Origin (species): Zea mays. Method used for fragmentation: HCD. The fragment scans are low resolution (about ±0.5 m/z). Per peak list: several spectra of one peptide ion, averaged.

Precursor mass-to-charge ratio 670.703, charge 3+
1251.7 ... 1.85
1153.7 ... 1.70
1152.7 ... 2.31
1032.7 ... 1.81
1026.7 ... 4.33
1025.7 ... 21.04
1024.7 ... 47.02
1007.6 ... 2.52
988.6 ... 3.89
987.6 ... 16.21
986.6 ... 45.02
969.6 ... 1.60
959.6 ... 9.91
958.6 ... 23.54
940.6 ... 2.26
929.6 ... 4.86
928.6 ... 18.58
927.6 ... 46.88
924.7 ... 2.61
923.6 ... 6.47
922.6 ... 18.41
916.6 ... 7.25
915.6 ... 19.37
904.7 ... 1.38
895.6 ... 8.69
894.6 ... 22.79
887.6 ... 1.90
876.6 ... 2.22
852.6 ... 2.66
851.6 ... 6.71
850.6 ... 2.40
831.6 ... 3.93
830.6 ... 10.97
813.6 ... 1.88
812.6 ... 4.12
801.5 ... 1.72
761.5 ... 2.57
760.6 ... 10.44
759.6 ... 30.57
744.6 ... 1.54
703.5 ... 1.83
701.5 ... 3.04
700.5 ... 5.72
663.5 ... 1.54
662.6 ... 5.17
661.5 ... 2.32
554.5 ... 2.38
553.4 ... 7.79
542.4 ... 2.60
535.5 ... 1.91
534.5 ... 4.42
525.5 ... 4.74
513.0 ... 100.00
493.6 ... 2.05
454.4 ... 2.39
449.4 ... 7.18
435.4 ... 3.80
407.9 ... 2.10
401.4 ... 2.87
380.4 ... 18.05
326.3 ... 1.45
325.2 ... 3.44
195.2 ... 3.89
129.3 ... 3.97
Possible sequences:
1. RPVTVM[Oxidation]TGGAPPAPQVLFR	almost certain, 99%
Modified residues: oxidation on M6 | Theoretical neutral mass: 2009.0881 Da | Share of listed intensity explained: 79% | Bonds covered: 13 of 18 | Order not fixed by the main ion series: R1-T4, L17-R19
Peak assignments:
mz,ion
325.2,a3
380.4,y6 2+
401.4,b7 2+
435.4,y3
449.4,b9-H2O 2+
454.4,b4
513.0,y9 2+
525.5,a5
534.5,y4
542.4,b11 2+
553.4,b5
554.5,b5 isotope
662.6,y5
663.5,y5 isotope
700.5,b6
701.5,b6 isotope
759.6,y6
760.6,y6 isotope
801.5,b7
812.6,y7-H2O
813.6,y7-H2O isotope
830.6,y7
831.6,y7 isotope
915.6,b9
916.6,b9 isotope
927.6,y8
928.6,y8 isotope
958.6,a10
986.6,b10
987.6,b10 isotope
1007.6,y9-NH3
1024.7,y9
1025.7,y9 isotope
1152.7,y11
1153.7,y11 isotope
1251.7,b13